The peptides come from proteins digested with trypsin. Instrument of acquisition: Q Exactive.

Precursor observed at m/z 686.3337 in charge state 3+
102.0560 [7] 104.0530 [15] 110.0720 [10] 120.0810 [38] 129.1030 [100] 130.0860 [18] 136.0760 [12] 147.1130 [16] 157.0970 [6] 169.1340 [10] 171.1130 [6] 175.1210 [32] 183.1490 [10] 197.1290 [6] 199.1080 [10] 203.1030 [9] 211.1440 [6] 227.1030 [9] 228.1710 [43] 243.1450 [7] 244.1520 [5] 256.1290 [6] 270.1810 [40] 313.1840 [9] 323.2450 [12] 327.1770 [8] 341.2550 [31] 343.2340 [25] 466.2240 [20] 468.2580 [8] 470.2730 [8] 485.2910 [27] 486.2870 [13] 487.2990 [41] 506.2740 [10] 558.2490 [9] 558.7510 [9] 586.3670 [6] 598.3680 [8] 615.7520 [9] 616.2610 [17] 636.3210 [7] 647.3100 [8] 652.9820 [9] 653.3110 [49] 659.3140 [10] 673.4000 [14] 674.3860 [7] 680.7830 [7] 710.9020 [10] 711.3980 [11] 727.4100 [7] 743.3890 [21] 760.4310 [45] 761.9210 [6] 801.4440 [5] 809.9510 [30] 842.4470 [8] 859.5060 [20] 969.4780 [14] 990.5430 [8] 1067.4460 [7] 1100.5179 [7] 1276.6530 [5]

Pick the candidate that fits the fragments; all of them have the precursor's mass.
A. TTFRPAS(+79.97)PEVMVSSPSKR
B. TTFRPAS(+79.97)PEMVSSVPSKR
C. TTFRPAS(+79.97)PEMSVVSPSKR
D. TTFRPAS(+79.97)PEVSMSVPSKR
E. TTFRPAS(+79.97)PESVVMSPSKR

TTFRPAS(+79.97)PEMVSSVPSKR, listed as B. A count of matched b and y ions gives 8 for A, 11 for B, 9 for C, 9 for D and 7 for E.

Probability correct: 99%
Annotation: imm(E) 102.0560, imm(M) 104.0530, imm(F) 120.0810, y1 175.1210, b2 203.1030, y4++ 244.1520, y4-NH3 470.2730, y4 487.2990, b4 506.2740, y5 586.3670, y6 673.4000, b7-H3PO4 743.3890, y7 760.4310, y8 859.5060, b9-H3PO4 969.4780, y9 990.5430, b9 1067.4460, b10-H3PO4 1100.5179